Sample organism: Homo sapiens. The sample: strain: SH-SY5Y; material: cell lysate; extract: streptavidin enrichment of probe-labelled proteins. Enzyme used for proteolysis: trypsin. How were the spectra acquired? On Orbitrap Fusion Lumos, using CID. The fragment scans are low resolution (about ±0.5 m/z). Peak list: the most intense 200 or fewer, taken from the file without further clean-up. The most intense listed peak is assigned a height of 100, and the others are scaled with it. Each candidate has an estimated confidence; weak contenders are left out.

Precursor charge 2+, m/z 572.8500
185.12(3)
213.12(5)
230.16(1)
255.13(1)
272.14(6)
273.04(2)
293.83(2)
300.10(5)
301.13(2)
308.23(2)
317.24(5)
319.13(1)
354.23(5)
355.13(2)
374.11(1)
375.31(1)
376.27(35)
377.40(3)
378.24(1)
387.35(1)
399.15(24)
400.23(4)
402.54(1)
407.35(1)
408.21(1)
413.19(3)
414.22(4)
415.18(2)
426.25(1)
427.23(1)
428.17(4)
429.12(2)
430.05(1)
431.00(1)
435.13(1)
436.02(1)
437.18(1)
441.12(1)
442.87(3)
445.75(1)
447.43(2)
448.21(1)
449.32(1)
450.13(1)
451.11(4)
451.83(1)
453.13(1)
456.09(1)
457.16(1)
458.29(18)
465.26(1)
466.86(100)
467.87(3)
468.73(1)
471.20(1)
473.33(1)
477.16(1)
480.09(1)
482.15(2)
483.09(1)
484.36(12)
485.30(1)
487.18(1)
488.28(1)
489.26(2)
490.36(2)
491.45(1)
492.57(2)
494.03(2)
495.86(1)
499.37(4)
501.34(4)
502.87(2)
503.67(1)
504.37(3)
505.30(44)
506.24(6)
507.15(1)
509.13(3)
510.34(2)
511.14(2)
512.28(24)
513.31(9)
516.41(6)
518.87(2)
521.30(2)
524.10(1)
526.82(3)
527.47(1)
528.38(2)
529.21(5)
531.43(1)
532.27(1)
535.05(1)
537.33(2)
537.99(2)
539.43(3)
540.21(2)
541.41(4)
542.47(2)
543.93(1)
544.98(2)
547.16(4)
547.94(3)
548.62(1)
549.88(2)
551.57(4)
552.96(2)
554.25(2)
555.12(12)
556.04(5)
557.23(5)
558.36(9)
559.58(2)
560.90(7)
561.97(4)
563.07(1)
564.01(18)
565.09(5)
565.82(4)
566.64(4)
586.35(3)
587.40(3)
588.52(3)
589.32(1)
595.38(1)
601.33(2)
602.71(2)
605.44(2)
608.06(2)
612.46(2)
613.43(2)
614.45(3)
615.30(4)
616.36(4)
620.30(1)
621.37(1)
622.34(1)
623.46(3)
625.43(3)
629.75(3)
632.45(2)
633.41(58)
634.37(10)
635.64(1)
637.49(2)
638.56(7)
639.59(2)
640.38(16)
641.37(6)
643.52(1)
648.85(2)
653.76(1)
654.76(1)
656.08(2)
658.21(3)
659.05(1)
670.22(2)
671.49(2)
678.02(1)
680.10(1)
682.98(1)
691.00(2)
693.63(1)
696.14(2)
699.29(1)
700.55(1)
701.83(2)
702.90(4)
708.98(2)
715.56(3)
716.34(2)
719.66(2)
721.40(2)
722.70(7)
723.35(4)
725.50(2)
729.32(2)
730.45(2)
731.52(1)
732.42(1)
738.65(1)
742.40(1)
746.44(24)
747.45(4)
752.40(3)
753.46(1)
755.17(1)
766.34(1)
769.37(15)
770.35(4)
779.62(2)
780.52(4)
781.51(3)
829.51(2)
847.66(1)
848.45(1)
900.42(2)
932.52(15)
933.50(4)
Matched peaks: a2 at 185.12, b2 at 213.12, y1 at 376.27, y1 iso1 at 377.40, b3 at 399.15, b3 iso1 at 400.23, y5++ at 466.86, a4 at 484.36, y2 at 505.30, y2 iso1 at 506.24, b4 at 512.28, b4 iso1 at 513.31, prec-H2O++ at 564.01, y3-H2O at 615.30, y3-NH3 at 616.36, y3 at 633.41, y3 iso1 at 634.37, b5 at 640.38, b5 iso1 at 641.37, y4 at 746.44, y4 iso1 at 747.45, b6-NH3 at 752.40, b6-NH3 iso1 at 753.46, b6 at 769.37, b6 iso1 at 770.35, y5 at 932.52, y5 iso1 at 933.50
Hits:
- IVWLQEK(tmt) (confident)
Precursor error: -0.0 ppm; Matched intensity: 53%; Cleavages seen: 5 of 6; Species: Homo sapiens